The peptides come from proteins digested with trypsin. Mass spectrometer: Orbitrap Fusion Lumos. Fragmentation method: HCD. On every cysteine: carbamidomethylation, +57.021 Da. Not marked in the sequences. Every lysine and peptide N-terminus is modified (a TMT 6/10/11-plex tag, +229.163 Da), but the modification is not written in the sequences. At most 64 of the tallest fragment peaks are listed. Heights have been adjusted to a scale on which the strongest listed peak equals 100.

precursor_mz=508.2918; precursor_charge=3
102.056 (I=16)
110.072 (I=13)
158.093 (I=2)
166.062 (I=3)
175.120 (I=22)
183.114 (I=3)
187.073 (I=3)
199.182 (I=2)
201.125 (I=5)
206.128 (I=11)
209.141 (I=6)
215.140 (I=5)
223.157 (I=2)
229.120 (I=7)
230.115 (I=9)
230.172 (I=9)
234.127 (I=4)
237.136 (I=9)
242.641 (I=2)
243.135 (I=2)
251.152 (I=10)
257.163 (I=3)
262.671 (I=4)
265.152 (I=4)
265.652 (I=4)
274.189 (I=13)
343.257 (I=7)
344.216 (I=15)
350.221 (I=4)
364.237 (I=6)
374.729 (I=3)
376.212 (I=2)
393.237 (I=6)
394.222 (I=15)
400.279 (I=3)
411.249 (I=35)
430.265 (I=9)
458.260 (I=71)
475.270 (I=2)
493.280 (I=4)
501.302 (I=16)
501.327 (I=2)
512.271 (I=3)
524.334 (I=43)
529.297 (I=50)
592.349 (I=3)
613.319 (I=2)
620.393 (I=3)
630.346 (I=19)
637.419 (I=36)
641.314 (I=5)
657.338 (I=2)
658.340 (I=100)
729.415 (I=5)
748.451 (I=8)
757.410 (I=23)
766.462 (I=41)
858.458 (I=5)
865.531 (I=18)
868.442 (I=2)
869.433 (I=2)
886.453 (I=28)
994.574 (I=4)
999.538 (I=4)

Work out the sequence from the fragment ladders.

The neutral mass of the precursor (m/z 508.2918, 3+) is 1521.854 Da.

y ions, from the C-terminus, starting at water plus a proton (19.018):
y1 175.120: +156.102 = R
y2 274.189: +99.069 = V
y3 411.249: +137.060 = H
y4 524.334: +113.085 = L/I
y5 637.419: +113.085 = L/I
y6 766.462: +129.043 = E
y7 865.531: +99.069 = V
y8 994.574: +129.043 = E
Final y -> MH+: 528.29 = a gap, not read here

b ladder, starting at 1.007 for a proton, read from the N-terminus:
b1 344.216: +343.209 = N with the terminal +229.16
b2 458.260: +114.044 = N
b3 529.297: +71.037 = A
b4 658.340: +129.043 = E
b5 757.410: +99.070 = V
b6 886.453: +129.043 = E
b7 999.538: +113.085 = L/I

Match: NNAEVEIIHVR, calculated mass 1521.847 Da. The ladders do not distinguish L from I.

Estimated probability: 99%
Marked peaks: {"imm(E)": 102.056, "imm(H)": 110.072, "y1-NH3": 158.093, "y1": 175.120, "internal-EV-CO": 201.125, "y3++": 206.128, "internal-HV-CO": 209.141, "internal-EI-CO": 215.140, "internal-IH-CO": 223.157, "internal-EV": 229.120, "intact tag": 230.172, "internal-HV": 237.136, "internal-EI": 243.135, "internal-IH": 251.152, "y2-NH3": 257.163, "y4++": 262.671, "y2": 274.189, "b1": 344.216, "internal-IHV": 350.221, "internal-IIH": 364.237, "y6-H2O++": 374.729, "y3-H2O": 393.237, "y3-NH3": 394.222, "y3": 411.249, "a2": 430.265, "b2": 458.260, "internal-EIIH": 493.280, "a3": 501.302, "b3-NH3": 512.271, "y4": 524.334, "b3": 529.297, "y5-NH3": 620.393, "a4": 630.346, "y5": 637.419, "b4-NH3": 641.314, "b4": 658.340, "a5": 729.415, "y6-H2O": 748.451, "b5": 757.410, "y6": 766.462, "a6": 858.458, "y7": 865.531, "b6-H2O": 868.442, "b6-NH3": 869.433, "b6": 886.453, "y8": 994.574, "b7": 999.538}